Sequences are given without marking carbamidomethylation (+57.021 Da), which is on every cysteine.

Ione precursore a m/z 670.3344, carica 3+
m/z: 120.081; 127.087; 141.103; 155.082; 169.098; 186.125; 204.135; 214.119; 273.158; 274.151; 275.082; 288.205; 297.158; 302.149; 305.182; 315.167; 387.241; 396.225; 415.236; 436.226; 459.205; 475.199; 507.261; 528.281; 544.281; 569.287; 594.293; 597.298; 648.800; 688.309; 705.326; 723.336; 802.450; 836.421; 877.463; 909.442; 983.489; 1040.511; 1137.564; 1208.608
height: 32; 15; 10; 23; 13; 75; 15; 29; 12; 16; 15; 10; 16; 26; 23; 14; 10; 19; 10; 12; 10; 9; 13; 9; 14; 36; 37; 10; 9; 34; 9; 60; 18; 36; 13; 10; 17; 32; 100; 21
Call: NVTVNCIAPGFIESAMTGK
Probability: 99%
Mods: only the fixed ones; Elemental formula: C86H141N23O28S2; Calculated monoisotopic mass: 2007.9758 Da; Error: +2.8 ppm; Explained intensity: 88%; Bonds covered: 15 of 18; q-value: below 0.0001; Residues whose order the peaks leave open: N1-V2, V4-N5, G18-K19
Interpreted peaks: 120.081 = F immonium | 127.087 = int(PG-CO) | 141.103 = int(AP-CO) | 155.082 = int(PG) | 169.098 = int(AP) | 186.125 = a2+ | 204.135 = y2+ | 214.119 = b2+ | 275.082 = int(NC) | 297.158 = b3-H2O+ | 302.149 = int(PGF) | 305.182 = y3+ | 315.167 = b3+ | 396.225 = b4-H2O+ | 415.236 = int(PGFI) | 436.226 = y4+ | 459.205 = int(NCIA) | 475.199 = int(TVNC) | 507.261 = y5+ | 528.281 = b5+ | 544.281 = int(PGFIE) | 569.287 = y11++ | 594.293 = y6+ | 688.309 = b6+ | 705.326 = y7-H2O+ | 723.336 = y7+ | 836.421 = y8+ | 983.489 = y9+ | 1040.511 = y10+ | 1137.564 = y11+ | 1208.608 = y12+

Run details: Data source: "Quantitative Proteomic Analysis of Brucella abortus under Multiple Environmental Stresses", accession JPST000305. The sample material stems from Brucella abortus. The sample: strain: 104-M; material: cells. Proteolysis was carried out with trypsin. For these measurements the instrument was Q Exactive.